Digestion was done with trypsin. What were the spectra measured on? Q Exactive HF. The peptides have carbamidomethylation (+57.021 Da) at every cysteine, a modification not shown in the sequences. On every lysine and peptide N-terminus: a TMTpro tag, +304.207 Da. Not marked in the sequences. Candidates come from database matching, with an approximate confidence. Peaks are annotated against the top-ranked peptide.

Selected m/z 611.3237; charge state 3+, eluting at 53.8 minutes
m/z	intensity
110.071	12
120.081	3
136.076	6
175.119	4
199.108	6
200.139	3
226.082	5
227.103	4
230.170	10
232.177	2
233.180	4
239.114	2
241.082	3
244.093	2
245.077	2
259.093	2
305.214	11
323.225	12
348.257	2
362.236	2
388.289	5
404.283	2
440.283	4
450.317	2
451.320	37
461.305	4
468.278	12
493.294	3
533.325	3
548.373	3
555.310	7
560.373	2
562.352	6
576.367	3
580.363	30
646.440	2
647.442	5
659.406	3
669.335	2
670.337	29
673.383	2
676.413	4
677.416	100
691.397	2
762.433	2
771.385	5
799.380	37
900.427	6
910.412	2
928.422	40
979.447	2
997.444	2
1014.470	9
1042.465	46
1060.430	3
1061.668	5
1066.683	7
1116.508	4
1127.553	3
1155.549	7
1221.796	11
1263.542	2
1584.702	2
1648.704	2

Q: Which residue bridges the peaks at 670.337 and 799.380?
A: The gap is 129.043, which matches glutamate (E), residue mass 129.043.

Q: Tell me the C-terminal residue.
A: Residue: lysine (K).

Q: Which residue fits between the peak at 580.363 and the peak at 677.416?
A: For a gap of 97.053, the match is proline (P), with residue mass 97.053.

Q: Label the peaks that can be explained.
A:
  451.320 y1+
  580.363 y2+
  677.416 y3+
  468.278 b1+
  555.310 b2+
  670.337 b3+
  799.380 b4+
  928.422 b5+
  1042.465 b6+
  1155.549 b7+
  562.352 y2-H2O+
  659.406 y3-H2O+
  910.412 b5-H2O+
  440.283 a1+
  771.385 a4+
  900.427 a5+
  1014.470 a6+
  1127.553 a7+
  199.108 internal PE-CO
  226.082 internal EN-H2O
  227.103 internal PE
  241.082 internal EE-H2O
  244.093 internal EN
  245.077 internal DE
  259.093 internal EE
  136.076 imm Y
  305.214 whole tag

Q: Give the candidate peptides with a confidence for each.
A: YSDEENLPEK - 0.99

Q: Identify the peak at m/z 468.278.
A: m/z 468.278 is identified as b1+, representing the first residue (Y), charge 1+.

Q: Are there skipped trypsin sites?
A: Missed sites: 0.

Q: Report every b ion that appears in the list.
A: b1, b2, b3, b4, b5, b6 and b7.

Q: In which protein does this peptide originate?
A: Allograft inflammatory factor 1-like (Aif1l, A0ABK0LGL3), residues 66 to 75.